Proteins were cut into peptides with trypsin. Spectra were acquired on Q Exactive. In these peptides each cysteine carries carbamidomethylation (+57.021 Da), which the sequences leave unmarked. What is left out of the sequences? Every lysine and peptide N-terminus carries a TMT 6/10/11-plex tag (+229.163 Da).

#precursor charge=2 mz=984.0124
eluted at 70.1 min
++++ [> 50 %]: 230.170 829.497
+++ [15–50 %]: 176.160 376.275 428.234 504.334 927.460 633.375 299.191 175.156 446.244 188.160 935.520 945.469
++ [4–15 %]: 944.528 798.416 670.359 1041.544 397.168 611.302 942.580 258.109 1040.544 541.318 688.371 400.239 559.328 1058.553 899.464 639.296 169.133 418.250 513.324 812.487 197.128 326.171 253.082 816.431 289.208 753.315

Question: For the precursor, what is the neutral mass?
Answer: Computed: 1966.010 Da. Method: (m/z − 1.00728) × 2.

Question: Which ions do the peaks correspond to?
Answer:
| m/z | ion |
|---|---|
| 376.275 | y1 |
| 504.334 | y2 |
| 633.375 | y3 |
| 829.497 | y5 |
| 942.580 | y6 |
| 397.168 | b1 |
| 639.296 | b3 |
| 428.234 | b2-H3PO4 |
| 541.318 | b3-H3PO4 |
| 670.359 | b4-H3PO4 |
| 798.416 | b5-H3PO4 |
| 927.460 | b6-H3PO4 |
| 1040.544 | b7-H3PO4 |
| 611.302 | a3 |
| 169.133 | internal PV-CO |
| 197.128 | internal PV |
| 258.109 | internal EQ |
| 326.171 | internal PVE |
| 230.170 | cleaved tag |

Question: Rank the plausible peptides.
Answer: {"S[Phospho]EIEQEIPVEQK": "99%"}

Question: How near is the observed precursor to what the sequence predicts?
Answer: The calculated value is m/z 984.0106, and the resulting error is +1.9 ppm.

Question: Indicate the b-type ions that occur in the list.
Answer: b1 and b3.

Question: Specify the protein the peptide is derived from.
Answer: Nucleolar RNA helicase 2 (DDX21, Q9NR30), residues 173 to 184.